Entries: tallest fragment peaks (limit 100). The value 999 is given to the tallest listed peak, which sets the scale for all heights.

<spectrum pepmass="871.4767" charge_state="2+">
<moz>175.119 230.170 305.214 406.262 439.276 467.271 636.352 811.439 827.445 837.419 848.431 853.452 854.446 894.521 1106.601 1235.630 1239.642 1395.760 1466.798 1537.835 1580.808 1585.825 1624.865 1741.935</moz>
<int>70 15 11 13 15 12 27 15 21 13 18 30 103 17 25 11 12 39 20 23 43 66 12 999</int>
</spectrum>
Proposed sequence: [+304.2071]-TTEPDK[+304.2071]N[+0.9840]AASV (90%)
PTMs: a TMTpro tag on the N-terminus, a TMTpro tag on K6 and deamidation on N7; Mass error: -0.1 ppm; Explained intensity: 74%; Taxon: Python bivittatus; Neutral mass: 1740.939 Da
Labelled peaks:
305.214 → cleaved tag
406.262 → b1
636.352 → b3
848.431 → b5
894.521 → y6
1106.601 → y8
1395.760 → b7
1466.798 → b8
1537.835 → b9
1624.865 → b10
1741.935 → precursor

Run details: Sample: Python bivittatus. Recorded for this sample: material: heart ventricle tissue; mixed: pooled feeding timepoints (TMT multiplex). The protease here was trypsin. Data were collected on Q Exactive HF-X. Processing: isotope clusters collapsed and converted to charge 1; other peaks left as measured.